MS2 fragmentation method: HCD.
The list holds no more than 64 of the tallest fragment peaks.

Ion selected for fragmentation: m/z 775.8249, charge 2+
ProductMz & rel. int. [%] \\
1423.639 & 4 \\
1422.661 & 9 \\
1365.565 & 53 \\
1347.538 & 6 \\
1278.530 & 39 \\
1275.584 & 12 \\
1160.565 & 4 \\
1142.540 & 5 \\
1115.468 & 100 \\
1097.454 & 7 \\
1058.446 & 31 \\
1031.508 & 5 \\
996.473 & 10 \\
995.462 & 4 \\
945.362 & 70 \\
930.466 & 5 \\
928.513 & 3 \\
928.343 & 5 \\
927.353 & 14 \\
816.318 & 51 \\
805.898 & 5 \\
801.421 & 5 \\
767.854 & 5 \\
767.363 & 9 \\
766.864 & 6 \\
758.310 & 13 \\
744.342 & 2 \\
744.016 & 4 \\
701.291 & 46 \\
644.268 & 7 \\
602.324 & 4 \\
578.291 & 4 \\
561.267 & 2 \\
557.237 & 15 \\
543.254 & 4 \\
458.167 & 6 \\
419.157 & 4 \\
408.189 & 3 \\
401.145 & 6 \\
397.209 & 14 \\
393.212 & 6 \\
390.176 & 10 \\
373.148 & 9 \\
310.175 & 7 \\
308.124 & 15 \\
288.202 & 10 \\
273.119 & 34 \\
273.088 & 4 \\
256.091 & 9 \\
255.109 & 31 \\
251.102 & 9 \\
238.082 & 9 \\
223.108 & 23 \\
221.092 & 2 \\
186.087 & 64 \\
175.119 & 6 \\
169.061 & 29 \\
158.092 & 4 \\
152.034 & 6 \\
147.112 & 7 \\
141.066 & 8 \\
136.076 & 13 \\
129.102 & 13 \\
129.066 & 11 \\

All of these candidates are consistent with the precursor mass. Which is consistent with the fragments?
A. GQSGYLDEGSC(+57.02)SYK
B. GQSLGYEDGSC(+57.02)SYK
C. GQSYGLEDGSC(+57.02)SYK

Option C, GQSYGLEDGSC(+57.02)SYK.

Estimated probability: 99%
Assignments:
y1	147.11
y2	310.18
y3	397.21
y4	557.24
y5	644.27
y6	701.29
y7	816.32
y8	945.36
y9	1058.45
y10	1115.47
y11	1278.53
y12	1365.57
b2	186.09
b3	273.12
y1-H2O	129.10
y8-H2O	927.35
y8-NH3	928.34
y10-H2O	1097.45
b2-NH3	169.06
b3-H2O	255.11
b3-NH3	256.09
b4-NH3	419.16
a2	158.09
int YG	221.09
int SY-CO	223.11
int SY	251.10
int SYG	308.12
imm(Y)	136.08